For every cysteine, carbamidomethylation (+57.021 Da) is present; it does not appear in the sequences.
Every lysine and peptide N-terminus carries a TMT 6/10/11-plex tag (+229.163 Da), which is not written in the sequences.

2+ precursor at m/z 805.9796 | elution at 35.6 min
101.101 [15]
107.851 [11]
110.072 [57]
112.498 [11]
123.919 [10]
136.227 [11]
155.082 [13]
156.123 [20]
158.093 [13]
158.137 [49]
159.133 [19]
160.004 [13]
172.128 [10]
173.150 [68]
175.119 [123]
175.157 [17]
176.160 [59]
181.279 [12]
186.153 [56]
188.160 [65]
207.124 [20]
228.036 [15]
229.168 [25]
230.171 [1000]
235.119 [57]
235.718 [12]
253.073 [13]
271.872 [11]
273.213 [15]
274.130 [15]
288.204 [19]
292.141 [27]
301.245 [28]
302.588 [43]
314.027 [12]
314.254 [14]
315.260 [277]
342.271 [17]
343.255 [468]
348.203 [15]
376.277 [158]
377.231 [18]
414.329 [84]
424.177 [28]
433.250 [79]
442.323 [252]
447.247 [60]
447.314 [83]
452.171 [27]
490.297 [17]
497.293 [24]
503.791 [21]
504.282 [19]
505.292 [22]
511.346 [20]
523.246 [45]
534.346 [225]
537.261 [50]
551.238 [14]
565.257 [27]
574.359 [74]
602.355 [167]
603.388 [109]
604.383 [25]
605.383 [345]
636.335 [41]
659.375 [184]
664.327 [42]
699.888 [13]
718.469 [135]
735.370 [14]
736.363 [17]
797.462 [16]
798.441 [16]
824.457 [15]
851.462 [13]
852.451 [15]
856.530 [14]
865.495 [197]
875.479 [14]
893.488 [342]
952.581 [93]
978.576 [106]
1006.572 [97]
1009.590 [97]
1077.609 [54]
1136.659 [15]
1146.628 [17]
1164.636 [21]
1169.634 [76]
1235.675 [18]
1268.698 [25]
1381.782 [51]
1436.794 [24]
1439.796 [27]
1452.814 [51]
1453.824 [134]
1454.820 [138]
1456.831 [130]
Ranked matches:
- LVCGPHIASAK | 99%
Modified residues: only the fixed ones; Molecular formula: C66[13C]8H125N17[15N]2O18S; Calculated monoisotopic mass: 1609.9380 Da; Error: +4.1 ppm; From protein: Titin (Ttn, A2ASS6); Residues: 9617-9627; Organism: Mus musculus; Order taken from the database: P5-H6
Fragment matches:
imm H: 110.072
internal GP: 155.082
internal PH-CO: 207.124
tag ion: 230.171
internal PH: 235.119
internal GPH: 292.141
a1: 315.260
b1: 343.255
internal PHI: 348.203
y1: 376.277
a2: 414.329
b2: 442.323
b6++: 447.247
y2: 447.314
internal CGPH: 452.171
b7++: 503.791
y3: 534.346
a3: 574.359
b3: 602.355
y4: 605.383
b4: 659.375
y5: 718.469
precursor-NH3++: 797.462
a6: 865.495
b6-H2O: 875.479
b6: 893.488
y7: 952.581
a7: 978.576
b7: 1006.572
b8: 1077.609
b9-H2O: 1146.628
b9: 1164.636
y9: 1169.634
b10: 1235.675
y10: 1268.698

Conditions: organism=Mus musculus. The protease used was trypsin. MS instrument: Q Exactive HF.